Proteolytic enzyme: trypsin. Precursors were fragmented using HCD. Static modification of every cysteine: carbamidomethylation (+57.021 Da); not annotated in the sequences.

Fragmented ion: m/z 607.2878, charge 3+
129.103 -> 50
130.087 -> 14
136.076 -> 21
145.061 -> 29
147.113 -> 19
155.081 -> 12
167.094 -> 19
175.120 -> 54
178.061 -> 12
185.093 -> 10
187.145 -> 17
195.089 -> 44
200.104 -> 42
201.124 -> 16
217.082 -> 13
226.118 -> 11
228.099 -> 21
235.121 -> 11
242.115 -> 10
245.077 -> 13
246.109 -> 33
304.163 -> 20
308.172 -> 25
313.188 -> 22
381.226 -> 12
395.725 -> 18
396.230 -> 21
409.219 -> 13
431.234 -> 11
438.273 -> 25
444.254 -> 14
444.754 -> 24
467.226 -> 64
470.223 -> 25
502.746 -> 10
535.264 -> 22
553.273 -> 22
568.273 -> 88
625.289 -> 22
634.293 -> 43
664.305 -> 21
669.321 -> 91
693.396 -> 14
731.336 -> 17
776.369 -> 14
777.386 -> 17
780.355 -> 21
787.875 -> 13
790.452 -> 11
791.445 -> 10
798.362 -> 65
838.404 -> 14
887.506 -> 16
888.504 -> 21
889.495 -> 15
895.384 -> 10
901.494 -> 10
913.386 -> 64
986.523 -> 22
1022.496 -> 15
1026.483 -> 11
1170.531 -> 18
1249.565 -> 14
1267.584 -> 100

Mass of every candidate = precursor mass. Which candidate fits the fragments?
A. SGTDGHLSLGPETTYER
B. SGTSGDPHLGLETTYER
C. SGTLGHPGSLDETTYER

Final answer: C, SGTLGHPGSLDETTYER. Matched b and y ions by option: 11 for A, 11 for B and 18 for C.

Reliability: 0.99
Peaks accounted for:
175.120,y1
304.163,y2
467.226,y3
568.273,y4
669.321,y5
798.362,y6
913.386,y7
1026.483,y8
1170.531,y10
1267.584,y11
634.293,y11++
731.336,y13++
787.875,y14++
838.404,y15++
145.061,b2
246.109,b3
553.273,b6
1022.496,b11
780.355,y6-H2O
895.384,y7-H2O
1249.565,y11-H2O
625.289,y11-H2O++
228.099,b3-H2O
535.264,b6-H2O
776.369,b9-H2O
502.746,b11-H2O++
155.081,internal-PG
167.094,internal-GH-CO
195.089,internal-GH
201.124,internal-SL
217.082,internal-DE-CO
235.121,internal-HP
242.115,internal-PGS
245.077,internal-DE
308.172,internal-LGH
409.219,internal-TLGH
470.223,internal-PGSLD
136.076,imm. Y
Probable co-eluting peptide: NKPGPYSSVPPPSAPPPK, 3+, precursor 606.33. Ions: y1 147.113, y4 438.273, y7 693.396, y8 790.452, y9 887.506